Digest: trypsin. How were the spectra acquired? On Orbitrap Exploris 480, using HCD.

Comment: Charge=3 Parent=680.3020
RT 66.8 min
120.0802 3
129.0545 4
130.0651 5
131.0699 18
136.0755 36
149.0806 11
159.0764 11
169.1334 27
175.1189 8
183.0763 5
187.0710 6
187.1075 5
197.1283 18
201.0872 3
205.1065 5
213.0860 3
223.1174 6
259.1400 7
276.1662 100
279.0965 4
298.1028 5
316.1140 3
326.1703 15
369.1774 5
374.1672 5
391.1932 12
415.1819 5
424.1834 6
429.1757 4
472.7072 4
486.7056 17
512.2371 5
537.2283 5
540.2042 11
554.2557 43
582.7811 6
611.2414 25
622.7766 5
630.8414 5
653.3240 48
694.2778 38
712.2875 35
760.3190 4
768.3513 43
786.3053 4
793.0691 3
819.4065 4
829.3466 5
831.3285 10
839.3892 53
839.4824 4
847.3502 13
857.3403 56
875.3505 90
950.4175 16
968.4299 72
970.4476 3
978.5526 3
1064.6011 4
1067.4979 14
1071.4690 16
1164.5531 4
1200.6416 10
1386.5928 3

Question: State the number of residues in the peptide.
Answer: Residues: 18.

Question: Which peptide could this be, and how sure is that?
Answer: DASEHATYPVEADVYDTR
How sure: secure, 98%

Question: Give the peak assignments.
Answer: 276.1662 = y2, 875.3505 = b8, 968.4299 = y8, 857.3403 = b8-H2O, 839.3892 = y7, 653.3240 = y5, 768.3513 = y6, 554.2557 = y4, 694.2778 = b7-H2O, 136.0755 = Y immonium, 712.2875 = b7, 169.1334 = int. PV-CO, 611.2414 = b6, 197.1283 = int. PV, 486.7056 = b9^2, 1071.4690 = b10, 950.4175 = y8-H2O, 326.1703 = int. PVE, 1067.4979 = y9, 391.1932 = y3, 540.2042 = b5, 159.0764 = a2, 175.1189 = y1, 259.1400 = y2-NH3, 187.0710 = b2, 582.7811 = y10^2, 512.2371 = int. PVEAD, 374.1672 = y3-NH3, 298.1028 = int. EAD-H2O, 537.2283 = y4-NH3, 415.1819 = int. VEAD, 183.0763 = int. EA-H2O, 429.1757 = b8-H2O^2, 1164.5531 = y10, 279.0965 = int. YD, 201.0872 = int. EA, 316.1140 = int. EAD

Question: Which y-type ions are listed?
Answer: y1, y2, y3, y4, y5, y6, y7, y8, y9 and y10.

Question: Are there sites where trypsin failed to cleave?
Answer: No.

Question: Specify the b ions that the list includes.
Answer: b2, b5, b6, b7, b8, b9 and b10.